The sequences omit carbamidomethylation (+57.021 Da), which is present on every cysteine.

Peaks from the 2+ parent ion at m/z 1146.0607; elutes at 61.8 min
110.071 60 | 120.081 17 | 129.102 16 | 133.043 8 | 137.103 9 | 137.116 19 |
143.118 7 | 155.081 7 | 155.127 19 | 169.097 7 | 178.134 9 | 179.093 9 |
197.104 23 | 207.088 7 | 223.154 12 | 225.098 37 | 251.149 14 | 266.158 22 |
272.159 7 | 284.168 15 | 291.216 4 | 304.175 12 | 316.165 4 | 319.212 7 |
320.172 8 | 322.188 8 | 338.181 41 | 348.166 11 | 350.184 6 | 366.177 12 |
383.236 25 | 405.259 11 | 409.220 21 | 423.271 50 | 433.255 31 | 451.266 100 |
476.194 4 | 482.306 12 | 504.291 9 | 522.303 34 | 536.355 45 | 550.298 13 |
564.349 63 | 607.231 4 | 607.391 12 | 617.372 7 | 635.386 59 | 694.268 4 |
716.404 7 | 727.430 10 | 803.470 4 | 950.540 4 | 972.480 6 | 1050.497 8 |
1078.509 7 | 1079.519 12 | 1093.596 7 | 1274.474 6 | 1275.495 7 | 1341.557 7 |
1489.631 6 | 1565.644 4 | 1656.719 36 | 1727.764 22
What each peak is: immonium H = 110.07 | immonium F = 120.08 | immonium C(cam) = 133.04 | y1-H2O = 137.12 | y1 = 155.13 | internal AP = 169.10 | internal SH-CO = 197.10 | internal SH-H2O = 207.09 | internal HI-CO = 223.15 | internal SH = 225.10 | internal HI = 251.15 | y2-H2O = 266.16 | y2 = 284.17 | internal PAF = 316.17 | internal LSH-H2O = 320.17 | internal HIA = 322.19 | internal LSH = 338.18 | y3 = 383.24 | internal SHIA = 409.22 | a4 = 423.27 | b4-H2O = 433.26 | b4 = 451.27 | internal PAFC = 476.19 | y4 = 482.31 | a5 = 536.36 | b5 = 564.35 | internal PAFCM = 607.23 | a6 = 607.39 | b6-H2O = 617.37 | b6 = 635.39 | internal PAFCMS = 694.27 | y6 = 716.40 | b8 = 803.47 | b9 = 950.54 | y9 = 1050.50 | y11 = 1341.56 | y14 = 1656.72 | y15 = 1727.76
First choice: ILSHIAPAFCMSSCSFVVEK[+8.0142], secure
PTMs: a heavy SILAC label on K20; Calculated monoisotopic mass: 2290.1040 Da; Error: +1.3 ppm; Bond coverage: 11 of 19; Organism: Homo sapiens

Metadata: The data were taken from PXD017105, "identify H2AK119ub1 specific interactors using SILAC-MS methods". The origin of the sample is Homo sapiens. The sample: strain: HEK293T; material: nuclear extract pull-down; extract: mononucleosome pull-down, in-gel digest; bait: H2AK119ub1 mononucleosome and unmodified H2A mononucleosome mixed. Cleaved with trypsin. Acquisition details: instrument Q Exactive, fragmentation HCD.